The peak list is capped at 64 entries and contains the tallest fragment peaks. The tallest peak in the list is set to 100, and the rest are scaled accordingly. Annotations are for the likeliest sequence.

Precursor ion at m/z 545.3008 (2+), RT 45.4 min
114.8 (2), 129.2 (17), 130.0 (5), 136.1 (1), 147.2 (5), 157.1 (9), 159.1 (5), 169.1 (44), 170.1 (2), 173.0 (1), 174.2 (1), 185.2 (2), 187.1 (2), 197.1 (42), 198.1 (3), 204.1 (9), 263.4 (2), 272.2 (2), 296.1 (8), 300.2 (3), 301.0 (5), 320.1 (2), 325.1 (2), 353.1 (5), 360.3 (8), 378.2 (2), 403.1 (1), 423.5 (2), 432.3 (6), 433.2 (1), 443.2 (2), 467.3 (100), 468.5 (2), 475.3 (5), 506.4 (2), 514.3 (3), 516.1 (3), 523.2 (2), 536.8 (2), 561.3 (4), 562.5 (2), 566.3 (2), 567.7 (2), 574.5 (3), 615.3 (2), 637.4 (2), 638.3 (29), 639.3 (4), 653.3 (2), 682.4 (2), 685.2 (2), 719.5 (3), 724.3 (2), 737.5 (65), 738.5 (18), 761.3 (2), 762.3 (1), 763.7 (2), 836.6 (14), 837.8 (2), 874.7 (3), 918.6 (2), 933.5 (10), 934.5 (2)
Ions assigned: 129.2 -> a2 or y1-H2O; 147.2 -> y1; 157.1 -> b2; 187.1 -> y2-NH3; 204.1 -> y2; 353.1 -> b4; 360.3 -> y4; 467.3 -> y9(2+); 475.3 -> y5; 638.3 -> y6; 639.3 -> y6 M+1; 719.5 -> y7-H2O; 737.5 -> y7; 738.5 -> y7 M+1; 836.6 -> y8; 933.5 -> y9; 934.5 -> y9 M+1
Top hit: GVPVVYDGVGK
ID confidence: confident
Mods: none | Elemental formula: C50H80N12O15 | Calculated monoisotopic mass: 1088.5866 Da | Explained intensity: 61% | Bonds covered: 8 of 10

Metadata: The sample was sourced from Methylorubrum extorquens PA1. Recorded for this sample: strain: PA1; material: bacterial cells. Protease for the digest: trypsin. Run on Orbitrap Fusion, fragmented with HCD. MS2 resolution: low (0.5 m/z tolerance).